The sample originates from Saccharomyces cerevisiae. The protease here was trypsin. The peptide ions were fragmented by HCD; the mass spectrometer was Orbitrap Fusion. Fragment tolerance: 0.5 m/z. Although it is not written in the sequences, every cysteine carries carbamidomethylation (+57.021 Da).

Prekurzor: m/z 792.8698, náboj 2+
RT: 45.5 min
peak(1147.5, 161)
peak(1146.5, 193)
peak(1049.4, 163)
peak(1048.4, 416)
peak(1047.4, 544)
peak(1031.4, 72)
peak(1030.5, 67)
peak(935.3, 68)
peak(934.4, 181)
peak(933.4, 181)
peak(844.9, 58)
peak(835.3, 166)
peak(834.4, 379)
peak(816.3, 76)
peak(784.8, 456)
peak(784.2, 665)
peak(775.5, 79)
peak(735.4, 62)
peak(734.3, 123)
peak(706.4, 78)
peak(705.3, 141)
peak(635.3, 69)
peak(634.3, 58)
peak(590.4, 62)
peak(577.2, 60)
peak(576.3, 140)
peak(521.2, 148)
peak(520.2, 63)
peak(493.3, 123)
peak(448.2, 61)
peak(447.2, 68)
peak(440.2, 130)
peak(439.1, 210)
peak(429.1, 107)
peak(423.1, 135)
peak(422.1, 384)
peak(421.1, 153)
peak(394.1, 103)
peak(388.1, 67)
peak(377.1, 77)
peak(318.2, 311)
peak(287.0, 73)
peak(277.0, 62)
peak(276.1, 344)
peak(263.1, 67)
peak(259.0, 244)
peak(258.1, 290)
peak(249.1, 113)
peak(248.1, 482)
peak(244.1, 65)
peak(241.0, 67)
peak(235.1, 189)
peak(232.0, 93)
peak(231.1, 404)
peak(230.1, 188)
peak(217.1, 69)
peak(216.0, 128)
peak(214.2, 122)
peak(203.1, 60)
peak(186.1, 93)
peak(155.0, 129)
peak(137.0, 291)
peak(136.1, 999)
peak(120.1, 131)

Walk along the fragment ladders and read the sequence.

Precursor (2+) at m/z 792.8698: neutral mass 1583.725 Da.

y ladder, starting at 19.018 for water plus a proton, read from the C-terminus:
y ion 155.0: +136.0 = residues not identified by this step
y ion 318.2: +163.2 = Y
y ion 447.2: +129.0 = E
y ion 576.3: +129.1 = E
y ion 705.3: +129.0 = E
y ion 834.4: +129.1 = E
y ion 933.4: +99.0 = V
y ion 1047.4: +114.0 = N
y ion 1146.5: +99.1 = V
Delta mass, final y ion to intact peptide (MH+): 438.2 = residues not identified by this step

b ladder, starting at 1.007 for a proton, read from the N-terminus:
b2 276.1: +275.1 = a gap (could be C(+57.02) + D, or F + K/Q, or K/Q + M(+15.99), in either order)
b3 439.1: +163.0 = Y

From these steps alone: [275.1 Da]YVNVEEEEY[136.0 Da].

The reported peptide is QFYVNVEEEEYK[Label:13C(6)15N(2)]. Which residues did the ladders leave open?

275.1 = QF (calculated 275.127)
136.0 = K[Label:13C(6)15N(2)] (calculated 136.109)
The whole peptide comes to 1583.724 Da, against 1583.725 measured.

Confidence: 99%
Matched peaks:
120.1,immonium F
136.1,immonium Y
155.0,y1
248.1,a2
258.1,b2-18
276.1,b2
318.2,y2
421.1,b3-18
422.1,b3-17
423.1,b3-17 M+1
429.1,y3-18
439.1,b3
447.2,y3
520.2,b4-18
521.2,b4-17
576.3,y4
577.2,y4 M+1
634.3,b5-18
635.3,b5-17
705.3,y5
706.4,y5 M+1
734.3,b6-17
735.4,b6-17 M+1
784.2,parent-18(2+)
784.8,parent-17(2+)
816.3,y6-18
834.4,y6
835.3,y6 M+1
933.4,y7
1030.5,y8-17
1047.4,y8
1048.4,y8 M+1
1146.5,y9
1147.5,y9 M+1